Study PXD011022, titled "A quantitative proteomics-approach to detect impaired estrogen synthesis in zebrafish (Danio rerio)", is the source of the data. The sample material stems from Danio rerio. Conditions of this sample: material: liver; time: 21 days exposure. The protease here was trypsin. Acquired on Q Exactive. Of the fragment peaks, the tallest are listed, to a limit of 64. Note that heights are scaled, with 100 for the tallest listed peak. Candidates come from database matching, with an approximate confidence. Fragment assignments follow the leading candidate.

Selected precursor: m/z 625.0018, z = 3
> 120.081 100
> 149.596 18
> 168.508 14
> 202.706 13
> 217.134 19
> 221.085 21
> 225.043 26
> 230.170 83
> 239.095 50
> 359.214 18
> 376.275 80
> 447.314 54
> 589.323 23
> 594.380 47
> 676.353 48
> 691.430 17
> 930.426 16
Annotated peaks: y1 +K[+229.1629] at 376.275, y2 +A at 447.314, y3 +F at 594.380, y4 +P at 691.430, b1 +[+229.1629]-E at 359.214, b3 +VM at 589.323, b4 +S at 676.353, Imm-F at 120.081, intact tag at 230.170
Peptide call: [+229.1629]-EVMSFPDFPFAK[+229.1629]
Posterior probability: 99%
Matched intensity: 73%
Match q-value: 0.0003
Observed mass: 1871.984 Da